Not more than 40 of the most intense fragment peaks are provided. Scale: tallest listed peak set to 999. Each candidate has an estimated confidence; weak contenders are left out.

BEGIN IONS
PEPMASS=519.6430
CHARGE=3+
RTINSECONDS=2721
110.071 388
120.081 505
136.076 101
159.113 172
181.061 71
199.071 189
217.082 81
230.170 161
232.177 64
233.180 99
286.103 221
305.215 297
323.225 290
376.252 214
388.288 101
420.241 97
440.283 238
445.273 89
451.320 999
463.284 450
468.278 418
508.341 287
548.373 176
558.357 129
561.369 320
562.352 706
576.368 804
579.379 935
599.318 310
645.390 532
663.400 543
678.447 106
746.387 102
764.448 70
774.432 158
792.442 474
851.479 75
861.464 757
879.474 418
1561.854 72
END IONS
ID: [+304.2071]-ASLSESVQK[+304.2071]
Assignment confidence: confident
Modifications: a TMTpro tag on the N-terminus and a TMTpro tag on K9
Calculated monoisotopic mass: 1555.9067 Da
Explained intensity: 70%
Bond coverage: 8 of 8
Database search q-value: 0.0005
Protein match: Sirtuin 3 (Sirt3, A0A8I5XWT5)
Protein positions: 276-284
Species: Rattus norvegicus
Order not fixed by the main ion series: none
Identified fragments:
ion	m/z
y1	451.320
y2	579.379
b3	576.368
b6-H2O	861.464
y2-NH3	562.352
b4	663.400
b4-H2O	645.390
b5	792.442
b2	463.284
b6	879.474
y2-H2O	561.369
tag ion	305.215
b1	376.252
internal SE-H2O	199.071
a3	548.373
b5-H2O	774.432
b3-H2O	558.357
y3	678.447
b2-H2O	445.273
internal SE	217.082
a6	851.479
a5	764.448

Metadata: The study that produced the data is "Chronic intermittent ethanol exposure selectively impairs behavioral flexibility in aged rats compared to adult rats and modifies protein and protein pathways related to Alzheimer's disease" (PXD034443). organism=Rattus norvegicus. Conditions of this sample: material: hippocampus; time: aged (70 weeks old at start); tmt mix: ethanol gavage and water gavage rats; fraction: 4. Proteolytic enzyme: trypsin. The instrument was Q Exactive HF.